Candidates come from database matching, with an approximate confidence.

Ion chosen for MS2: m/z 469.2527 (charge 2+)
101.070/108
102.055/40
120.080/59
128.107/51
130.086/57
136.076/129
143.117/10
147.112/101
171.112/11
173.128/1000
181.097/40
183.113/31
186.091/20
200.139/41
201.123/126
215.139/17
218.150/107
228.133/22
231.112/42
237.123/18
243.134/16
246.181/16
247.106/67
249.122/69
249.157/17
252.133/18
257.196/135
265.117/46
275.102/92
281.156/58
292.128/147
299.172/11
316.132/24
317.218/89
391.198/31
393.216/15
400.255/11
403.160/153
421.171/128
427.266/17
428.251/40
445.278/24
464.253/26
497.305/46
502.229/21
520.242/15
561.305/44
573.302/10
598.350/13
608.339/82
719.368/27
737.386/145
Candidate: SLEYQVAK (confident, 99%)
Modified residues: none
Chemical formula: C42H68N10O14
Theoretical neutral mass: 936.4916 Da
Error: -0.9 ppm
Share of listed intensity explained: 74%
Bond coverage: 6 of 7
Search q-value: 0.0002
Precursor neutral mass: 936.491 Da
Order not fixed by the main ion series: S1-L2
Assignments:
* 101.070 = imm. Q
* 102.055 = imm. E
* 130.086 = y1-NH3
* 136.076 = imm. Y
* 143.117 = int. VA-CO
* 147.112 = y1
* 171.112 = int. VA
* 173.128 = a2
* 183.113 = b2-H2O
* 200.139 = y2-H2O
* 201.123 = b2
* 215.139 = int. LE-CO
* 218.150 = y2
* 228.133 = int. QV
* 243.134 = int. LE
* 292.128 = int. YQ
* 299.172 = int. QVA
* 317.218 = y3
* 391.198 = int. YQV
* 403.160 = int. EYQ-H2O
* 421.171 = int. EYQ
* 427.266 = y4-H2O
* 428.251 = y4-NH3
* 445.278 = y4
* 520.242 = int. EYQV
* 608.339 = y5
* 719.368 = y6-H2O
* 737.386 = y6

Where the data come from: Experimental condition: material: cell pellet. Enzyme: trypsin. Acquisition instrument: Q Exactive.